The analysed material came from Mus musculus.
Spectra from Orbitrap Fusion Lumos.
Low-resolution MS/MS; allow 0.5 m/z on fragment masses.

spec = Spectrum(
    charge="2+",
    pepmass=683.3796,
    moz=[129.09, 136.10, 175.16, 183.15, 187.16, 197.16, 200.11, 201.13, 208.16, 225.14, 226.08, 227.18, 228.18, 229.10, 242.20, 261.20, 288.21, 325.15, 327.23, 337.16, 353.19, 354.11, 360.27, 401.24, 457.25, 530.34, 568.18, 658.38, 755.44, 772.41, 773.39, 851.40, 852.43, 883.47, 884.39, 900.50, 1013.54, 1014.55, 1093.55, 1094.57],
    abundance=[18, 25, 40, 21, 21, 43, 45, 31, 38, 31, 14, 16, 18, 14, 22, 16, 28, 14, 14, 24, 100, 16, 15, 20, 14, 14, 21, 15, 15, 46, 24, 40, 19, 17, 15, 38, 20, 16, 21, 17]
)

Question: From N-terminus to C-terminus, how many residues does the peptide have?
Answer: Length: 11 residues.

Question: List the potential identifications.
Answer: [-17.0265]-QLQLQNQEILR
Confidence in the match: 99%

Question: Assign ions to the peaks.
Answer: 175.16 (y(1)) | 288.21 (y(2)) | 401.24 (y(3)) | 530.34 (y(4)) | 658.38 (y(5)) | 772.41 (y(6)) | 900.50 (y(7)) | 1013.54 (y(8)) | 225.14 (b(2)) | 353.19 (b(3)) | 755.44 (y(6)-NH3) | 883.47 (y(7)-NH3) | 208.16 (b(2)-NH3) | 197.16 (a(2)) | 325.15 (a(3)) | 354.11 (b(3) M+1) | 773.39 (y(6) M+1) | 1014.55 (y(8) M+1)

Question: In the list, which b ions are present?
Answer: b2 and b3.

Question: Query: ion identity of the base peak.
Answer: m/z 353.19, ion b(3), the first 3 residues (QLQ), charge 1+.

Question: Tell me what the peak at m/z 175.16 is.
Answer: The peak at m/z 175.16 is y(1): the last residue (R), charge 1+.

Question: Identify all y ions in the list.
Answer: y1, y2, y3, y4, y5, y6, y7 and y8.